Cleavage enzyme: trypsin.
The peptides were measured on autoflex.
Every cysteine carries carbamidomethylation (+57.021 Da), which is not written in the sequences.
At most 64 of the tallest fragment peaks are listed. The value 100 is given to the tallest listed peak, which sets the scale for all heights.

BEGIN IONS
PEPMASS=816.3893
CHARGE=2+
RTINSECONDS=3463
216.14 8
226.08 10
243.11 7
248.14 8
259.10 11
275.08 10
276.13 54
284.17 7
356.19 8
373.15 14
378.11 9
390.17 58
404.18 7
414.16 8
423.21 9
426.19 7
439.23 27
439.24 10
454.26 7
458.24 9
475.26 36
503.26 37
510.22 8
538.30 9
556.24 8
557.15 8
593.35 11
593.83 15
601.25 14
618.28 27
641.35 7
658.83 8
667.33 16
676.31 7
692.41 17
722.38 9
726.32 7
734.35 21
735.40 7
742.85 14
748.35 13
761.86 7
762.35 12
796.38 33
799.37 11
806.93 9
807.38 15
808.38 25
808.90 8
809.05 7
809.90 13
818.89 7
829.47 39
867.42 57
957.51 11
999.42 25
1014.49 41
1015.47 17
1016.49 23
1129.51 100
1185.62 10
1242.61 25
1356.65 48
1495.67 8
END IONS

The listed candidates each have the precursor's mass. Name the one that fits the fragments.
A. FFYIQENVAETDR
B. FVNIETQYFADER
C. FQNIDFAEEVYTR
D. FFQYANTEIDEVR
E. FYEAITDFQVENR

C, namely FQNIDFAEEVYTR. Matching b and y ions: 1 for A, 1 for B, 14 for C, 2 for D and 1 for E.

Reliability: 0.99
Fragment assignments:
439.23: y3
538.30: y4
667.33: y5
796.38: y6
867.42: y7
1014.49: y8
1129.51: y9
1242.61: y10
1356.65: y11
742.85: y12++
276.13: b2
390.17: b3
503.26: b4
618.28: b5
734.35: y12-NH3++
373.15: b3-NH3
601.25: b5-NH3
248.14: a2
475.26: a4
807.38: precursor-H2O++
243.11: internal-QN
356.19: internal-QNI